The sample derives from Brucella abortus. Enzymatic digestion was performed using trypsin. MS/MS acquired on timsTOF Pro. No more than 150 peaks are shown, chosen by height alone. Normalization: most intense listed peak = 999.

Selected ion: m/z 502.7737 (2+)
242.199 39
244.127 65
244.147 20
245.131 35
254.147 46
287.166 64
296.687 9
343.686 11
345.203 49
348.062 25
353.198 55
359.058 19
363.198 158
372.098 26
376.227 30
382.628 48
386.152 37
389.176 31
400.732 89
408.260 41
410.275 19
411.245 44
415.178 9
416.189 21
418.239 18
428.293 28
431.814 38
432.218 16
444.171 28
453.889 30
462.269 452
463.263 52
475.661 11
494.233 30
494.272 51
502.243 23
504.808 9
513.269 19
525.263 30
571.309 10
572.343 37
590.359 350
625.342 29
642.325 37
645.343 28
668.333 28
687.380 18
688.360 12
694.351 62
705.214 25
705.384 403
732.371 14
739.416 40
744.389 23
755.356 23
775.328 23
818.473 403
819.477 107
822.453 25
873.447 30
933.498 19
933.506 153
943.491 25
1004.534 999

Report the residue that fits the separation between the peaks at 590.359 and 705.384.
The gap comes to 115.025. The residue that fits is aspartate (D), residue mass 115.027.

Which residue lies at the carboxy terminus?
R, arginine.

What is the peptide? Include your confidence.
ADIDKVTSR (prob. 0.99)

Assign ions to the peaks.
mz,ion
244.127,int(DK)
353.198,y6 2+
363.198,y3
400.732,y7-H2O 2+
415.178,b4
462.269,y4
525.263,b5-H2O
572.343,y5-H2O
590.359,y5
687.380,y6-H2O
688.360,y6-NH3
705.384,y6
818.473,y7
819.477,y7 iso1
933.498,y8
1004.534,prec

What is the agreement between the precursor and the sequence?
Calc. m/z 502.7722, error +3.0 ppm.

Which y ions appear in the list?
y3, y4, y5, y6, y7 and y8.

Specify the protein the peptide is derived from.
DUF922 domain-containing protein (BruAb1_1033, Q57DA2), residues 158 to 166.

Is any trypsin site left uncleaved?
Missed after K5; count 1.